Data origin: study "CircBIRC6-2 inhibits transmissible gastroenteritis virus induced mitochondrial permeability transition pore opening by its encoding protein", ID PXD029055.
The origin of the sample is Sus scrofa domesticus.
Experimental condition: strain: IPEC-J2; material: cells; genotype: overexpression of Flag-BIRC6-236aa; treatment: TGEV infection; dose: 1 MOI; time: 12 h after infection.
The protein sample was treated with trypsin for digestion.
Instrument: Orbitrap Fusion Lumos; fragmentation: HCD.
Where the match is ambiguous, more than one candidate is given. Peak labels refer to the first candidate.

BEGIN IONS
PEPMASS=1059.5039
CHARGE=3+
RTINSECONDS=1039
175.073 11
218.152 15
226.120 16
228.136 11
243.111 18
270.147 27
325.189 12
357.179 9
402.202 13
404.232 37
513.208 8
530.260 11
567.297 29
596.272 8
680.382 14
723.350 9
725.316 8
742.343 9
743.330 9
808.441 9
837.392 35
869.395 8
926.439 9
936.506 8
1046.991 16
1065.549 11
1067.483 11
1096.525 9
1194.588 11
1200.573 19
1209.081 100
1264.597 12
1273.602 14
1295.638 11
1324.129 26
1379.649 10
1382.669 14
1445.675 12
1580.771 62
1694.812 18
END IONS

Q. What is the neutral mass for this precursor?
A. 3175.490 Da, calculated as (m/z − 1.00728) × 3.

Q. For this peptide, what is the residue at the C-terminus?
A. It is lysine (K).

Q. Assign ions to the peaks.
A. 218.152 is y(2), 404.232 is y(3), 567.297 is y(4), 680.382 is y(5), 808.441 is y(6), 936.506 is y(7), 1065.549 is y(8), 1194.588 is y(9), 1295.638 is y(10), 1382.669 is y(11), 1580.771 is y(13), 1694.812 is y(14), 1046.991 is y(18)²⁺, 1096.525 is y(19)²⁺, 1209.081 is y(21)²⁺, 1273.602 is y(22)²⁺, 1324.129 is y(23)²⁺, 175.073 is b(2), 402.202 is b(4), 530.260 is b(5), 1200.573 is y(21)-NH3²⁺, 1264.597 is y(22)-H2O²⁺, 1379.649 is y(24)-NH3²⁺, 270.147 is b(3)-H2O, 742.343 is b(7)-H2O, 743.330 is b(7)-NH3, 226.120 is internal-PQ, 228.136 is internal-LN, 243.111 is internal-NQ, 325.189 is internal-PQV

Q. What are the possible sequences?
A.
  SSLNQTEPQVSSSHNPTSTEEQQLYWAK | 99%

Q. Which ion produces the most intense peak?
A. That's y(21)²⁺ at m/z 1209.081, in other words the last 21 residues (PQVSSSHNPTSTEEQQLYWAK), charge 2+.

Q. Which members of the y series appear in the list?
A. y2, y3, y4, y5, y6, y7, y8, y9, y10, y11, y13, y14, y18, y19, y21, y22 and y23.

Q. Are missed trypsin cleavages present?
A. No missed sites.

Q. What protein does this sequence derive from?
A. Dual E2 ubiquitin-conjugating enzyme/E3 ubiquitin-protein ligase BIRC6 (A0A4X1TAP8), residues 4295 to 4322; the same sequence is also encoded elsewhere (other genes: 21).